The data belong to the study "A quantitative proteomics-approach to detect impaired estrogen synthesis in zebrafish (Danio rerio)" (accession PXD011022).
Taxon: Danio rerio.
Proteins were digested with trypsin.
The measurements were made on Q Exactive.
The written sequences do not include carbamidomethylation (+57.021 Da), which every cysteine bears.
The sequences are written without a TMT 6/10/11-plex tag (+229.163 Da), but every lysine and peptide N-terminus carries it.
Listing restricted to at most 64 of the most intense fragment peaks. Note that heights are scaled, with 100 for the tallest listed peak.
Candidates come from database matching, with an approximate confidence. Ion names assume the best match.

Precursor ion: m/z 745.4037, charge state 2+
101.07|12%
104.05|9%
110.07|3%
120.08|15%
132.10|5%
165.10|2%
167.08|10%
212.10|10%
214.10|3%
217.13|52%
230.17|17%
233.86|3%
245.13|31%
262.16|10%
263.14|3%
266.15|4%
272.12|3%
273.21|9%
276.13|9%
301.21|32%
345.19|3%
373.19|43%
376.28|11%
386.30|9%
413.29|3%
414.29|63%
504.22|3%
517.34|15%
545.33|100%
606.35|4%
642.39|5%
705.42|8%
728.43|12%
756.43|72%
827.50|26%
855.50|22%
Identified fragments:
  545.33 b3
  756.43 b5
  414.29 b2
  217.13 internal PF-CO
  373.19 y3-H2O
  301.21 b1
  245.13 internal PF
  827.50 a6
  855.50 b6
  230.17 intact tag
  120.08 imm. F
  517.34 a3
  728.43 a5
  101.07 imm. Q
  212.10 internal PN
  104.05 imm. M
  273.21 a1
  276.13 internal FQ
  386.30 a2
  132.10 y1
  642.39 b4
  263.14 y2
  504.22 internal PFQM
Putative peptide: ALMPNVPFQML, probability 99%
PTMs: only the fixed ones
Calculated mass: 1488.8036 Da
Error: -7.2 ppm
Share of listed intensity explained: 89%
Bonds covered: 8 of 10
Cleavage: one end was not made by the enzyme
Stretches of unproven order: P7-Q9